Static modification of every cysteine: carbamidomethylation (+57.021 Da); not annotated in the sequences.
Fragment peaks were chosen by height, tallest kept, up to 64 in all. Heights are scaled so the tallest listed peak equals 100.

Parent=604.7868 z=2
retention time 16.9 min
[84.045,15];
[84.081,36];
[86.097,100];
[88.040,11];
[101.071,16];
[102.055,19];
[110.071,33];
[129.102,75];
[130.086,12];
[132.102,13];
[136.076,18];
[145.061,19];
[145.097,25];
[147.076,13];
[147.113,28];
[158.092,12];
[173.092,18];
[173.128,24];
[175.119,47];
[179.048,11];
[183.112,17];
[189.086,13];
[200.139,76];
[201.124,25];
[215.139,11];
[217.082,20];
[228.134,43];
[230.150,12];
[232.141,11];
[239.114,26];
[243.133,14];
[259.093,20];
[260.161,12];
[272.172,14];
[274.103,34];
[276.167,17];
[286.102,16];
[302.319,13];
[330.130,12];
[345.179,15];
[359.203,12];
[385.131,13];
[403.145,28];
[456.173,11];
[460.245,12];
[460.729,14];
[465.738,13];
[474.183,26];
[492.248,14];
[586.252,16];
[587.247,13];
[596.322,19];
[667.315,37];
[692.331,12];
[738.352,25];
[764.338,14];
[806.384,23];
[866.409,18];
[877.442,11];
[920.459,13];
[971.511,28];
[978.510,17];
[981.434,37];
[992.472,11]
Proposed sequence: NLDQAGSYNAR, confident, 99%
Modifications: none | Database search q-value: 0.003 | Order taken from the database: N1-L2, G6-A10
Peak identities:
* 84.045 = immonium Q-NH3
* 86.097 = immonium L/I
* 88.040 = immonium D
* 101.071 = immonium Q
* 136.076 = immonium Y
* 158.092 = y1-NH3
* 175.119 = y1
* 200.139 = a2
* 228.134 = b2
* 667.315 = y6
* 738.352 = y7
* 866.409 = y8
* 981.434 = y9

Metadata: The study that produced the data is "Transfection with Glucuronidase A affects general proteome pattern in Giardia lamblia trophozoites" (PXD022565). The sample derives from Giardia duodenalis assemblage B. Experimental condition: strain: WBC6; material: trophozoites; genotype: wild type (untransfected); medium: modified TYI-S-33. The proteins had been digested by trypsin. Acquisition details: instrument Q Exactive HF, fragmentation HCD.